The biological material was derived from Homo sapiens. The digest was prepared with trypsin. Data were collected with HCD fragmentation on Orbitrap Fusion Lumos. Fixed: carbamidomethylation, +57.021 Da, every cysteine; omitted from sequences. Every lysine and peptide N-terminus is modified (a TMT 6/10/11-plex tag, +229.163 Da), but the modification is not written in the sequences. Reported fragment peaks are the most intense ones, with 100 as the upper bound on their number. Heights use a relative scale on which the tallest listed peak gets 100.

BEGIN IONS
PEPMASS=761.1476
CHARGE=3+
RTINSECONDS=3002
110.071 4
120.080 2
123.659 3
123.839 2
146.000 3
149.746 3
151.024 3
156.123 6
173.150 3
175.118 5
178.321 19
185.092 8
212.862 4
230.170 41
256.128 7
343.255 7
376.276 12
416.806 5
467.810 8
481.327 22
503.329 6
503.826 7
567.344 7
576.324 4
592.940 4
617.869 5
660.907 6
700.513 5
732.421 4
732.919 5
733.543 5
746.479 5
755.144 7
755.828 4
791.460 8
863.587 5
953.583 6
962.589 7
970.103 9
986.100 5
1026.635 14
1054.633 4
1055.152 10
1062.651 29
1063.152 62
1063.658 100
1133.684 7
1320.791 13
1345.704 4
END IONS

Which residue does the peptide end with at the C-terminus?
It is lysine (K).

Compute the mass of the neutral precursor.
Result 2280.421 Da; calc: (m/z − 1.00728) × 3.

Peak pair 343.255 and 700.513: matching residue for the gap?
A residue mass of 357.258, that of lysine (K) with a TMT 6/10/11-plex tag, matches the observed gap of 357.258.

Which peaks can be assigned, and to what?
376.28 y1 +K | 733.54 y2 +K | 416.81 y3(2+) +V | 481.33 y4(2+) +E | 1133.68 y6 +GD | 567.34 y6(2+) | 617.87 y7(2+) +T | 791.46 y10(2+) +YAL | 970.10 y11(2+) +K | 343.26 b1 +L | 700.51 b2 +K | 863.59 b3 +Y | 467.81 b4(2+) +A | 1320.79 b8 | 660.91 b8(2+) | 953.58 b11(2+) +EVK | 755.14 precursor-18(3+) | 230.17 whole tag

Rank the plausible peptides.
LKYALTGDEVKK
Certainty: 0.99
Could also be: -

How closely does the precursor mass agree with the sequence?
Theoretical m/z 761.1482; mass error -0.8 ppm.

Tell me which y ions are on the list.
y1, y2, y3, y4, y6, y7, y10 and y11.

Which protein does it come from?
Small ribosomal subunit protein eS4, X isoform (RPS4X, P62701), residues 52 to 63; the same sequence is also encoded elsewhere (other genes: 2).